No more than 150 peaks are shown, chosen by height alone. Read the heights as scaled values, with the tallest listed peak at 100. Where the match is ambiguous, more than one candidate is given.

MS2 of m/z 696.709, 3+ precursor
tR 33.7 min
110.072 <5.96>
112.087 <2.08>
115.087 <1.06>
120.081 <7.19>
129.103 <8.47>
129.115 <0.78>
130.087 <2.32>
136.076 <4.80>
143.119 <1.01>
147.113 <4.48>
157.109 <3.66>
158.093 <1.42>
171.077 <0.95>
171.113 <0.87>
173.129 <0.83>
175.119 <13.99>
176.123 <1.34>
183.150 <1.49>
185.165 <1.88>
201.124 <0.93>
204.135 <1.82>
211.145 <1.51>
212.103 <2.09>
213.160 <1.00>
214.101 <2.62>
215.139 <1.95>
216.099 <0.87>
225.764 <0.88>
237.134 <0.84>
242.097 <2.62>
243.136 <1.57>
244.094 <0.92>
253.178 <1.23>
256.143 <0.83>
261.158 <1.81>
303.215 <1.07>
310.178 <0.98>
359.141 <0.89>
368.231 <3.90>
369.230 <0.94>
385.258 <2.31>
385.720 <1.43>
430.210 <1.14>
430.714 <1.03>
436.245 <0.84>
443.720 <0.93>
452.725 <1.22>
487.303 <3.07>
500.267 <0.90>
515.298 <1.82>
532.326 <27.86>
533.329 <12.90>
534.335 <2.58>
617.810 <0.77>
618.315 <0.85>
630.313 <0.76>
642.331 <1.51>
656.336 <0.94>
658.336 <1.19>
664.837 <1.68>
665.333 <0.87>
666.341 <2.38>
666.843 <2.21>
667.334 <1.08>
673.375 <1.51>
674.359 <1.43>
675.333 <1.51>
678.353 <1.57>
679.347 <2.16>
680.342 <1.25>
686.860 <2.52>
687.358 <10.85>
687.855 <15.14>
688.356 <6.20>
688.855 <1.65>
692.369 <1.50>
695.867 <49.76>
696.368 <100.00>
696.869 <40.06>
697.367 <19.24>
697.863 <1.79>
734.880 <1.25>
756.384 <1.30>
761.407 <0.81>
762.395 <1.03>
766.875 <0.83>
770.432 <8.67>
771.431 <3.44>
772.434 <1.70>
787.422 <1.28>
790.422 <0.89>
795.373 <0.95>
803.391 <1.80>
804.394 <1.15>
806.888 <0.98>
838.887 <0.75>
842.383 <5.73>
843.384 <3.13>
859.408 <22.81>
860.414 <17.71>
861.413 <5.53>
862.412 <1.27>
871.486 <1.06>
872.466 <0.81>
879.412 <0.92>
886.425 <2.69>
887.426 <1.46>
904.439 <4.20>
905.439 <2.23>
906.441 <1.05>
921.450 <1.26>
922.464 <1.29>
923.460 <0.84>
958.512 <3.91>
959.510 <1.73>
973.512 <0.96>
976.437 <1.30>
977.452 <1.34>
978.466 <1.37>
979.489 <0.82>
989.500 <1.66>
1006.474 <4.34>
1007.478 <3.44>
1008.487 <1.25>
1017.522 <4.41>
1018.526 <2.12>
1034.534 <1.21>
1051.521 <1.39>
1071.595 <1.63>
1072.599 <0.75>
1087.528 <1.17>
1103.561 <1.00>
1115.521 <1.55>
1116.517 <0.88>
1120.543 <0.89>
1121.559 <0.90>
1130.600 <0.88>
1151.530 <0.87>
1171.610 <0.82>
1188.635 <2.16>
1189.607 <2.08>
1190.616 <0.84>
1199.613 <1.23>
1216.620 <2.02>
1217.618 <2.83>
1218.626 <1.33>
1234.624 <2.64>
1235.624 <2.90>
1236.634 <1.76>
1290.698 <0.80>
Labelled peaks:
147.113	y1+ +K
303.215	y2+ +R
487.303	y4+ +PS
673.375	y5+ +W
770.432	y6+ +P
385.720	y6++
871.486	y7+ +T
436.245	y7++
958.512	y8+ +S
1071.595	y9+ +L
803.391	b7+
904.439	b8+ +T
452.725	b8++
1017.522	b9+ +L
1130.600	b10+ +L
129.103	y1-H2O+
130.087	y1-NH3+
656.336	b6-H2O+
886.425	b8-H2O+
443.720	b8-H2O++
500.267	b9-H2O++
112.087	imm R-NH3
129.115	imm R
771.431	y6+ isotope
772.434	y6+ 2nd isotope
804.394	b7+ isotope
887.426	b8-H2O+ isotope
905.439	b8+ isotope
906.441	b8+ 2nd isotope
959.510	y8+ isotope
1018.526	b9+ isotope
1072.599	y9+ isotope
Call: LRETSSETLLSTPWPSRK (high)
Modifications: none
Elemental formula: C91H150N26O30
Monoisotopic mass: 2087.1011 Da
Matched intensity: 13%
Bonds covered: 10 of 17
Order not fixed by the main ion series: L1-E7, P15-S16

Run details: Protein digestion was performed with trypsin. Peptide fragmentation: HCD.